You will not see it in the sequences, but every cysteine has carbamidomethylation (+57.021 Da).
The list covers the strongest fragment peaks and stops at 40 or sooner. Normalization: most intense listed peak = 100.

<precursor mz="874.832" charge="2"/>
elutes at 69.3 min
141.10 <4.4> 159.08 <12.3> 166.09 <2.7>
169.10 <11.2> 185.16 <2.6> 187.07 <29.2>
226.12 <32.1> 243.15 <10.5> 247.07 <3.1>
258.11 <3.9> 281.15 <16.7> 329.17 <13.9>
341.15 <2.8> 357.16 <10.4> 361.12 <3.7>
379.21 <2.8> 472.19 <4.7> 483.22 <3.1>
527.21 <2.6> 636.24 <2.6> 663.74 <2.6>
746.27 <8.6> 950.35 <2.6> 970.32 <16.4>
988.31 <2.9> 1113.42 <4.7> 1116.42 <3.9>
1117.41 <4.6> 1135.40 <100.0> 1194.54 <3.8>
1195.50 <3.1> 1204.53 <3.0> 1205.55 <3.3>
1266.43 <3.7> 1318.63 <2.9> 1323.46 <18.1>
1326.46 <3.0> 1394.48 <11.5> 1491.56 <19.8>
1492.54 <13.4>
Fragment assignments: 166.09 y1 +F; 1135.40 y12; 1266.43 y13 +M; 1323.46 y14 +G; 1491.56 y16 +PA; 187.07 b2 +DA; 258.11 b3 +A; 483.22 b6 +PAG; 159.08 a2; 141.10 AP-CO internal; 169.10 AP internal; 226.12 PAG internal; 357.16 PAGM internal
Top hit: DAAPAGMPGGMGGMGGMDF with a sodium ion in place of a proton (+21.982 Da); the site is not settled
Confidence: uncertain
Other contenders: none

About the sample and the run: The sample comes from Brucella abortus. The sample: strain: 104-M; material: cells. enzyme=trypsin. MS/MS acquired on Q Exactive.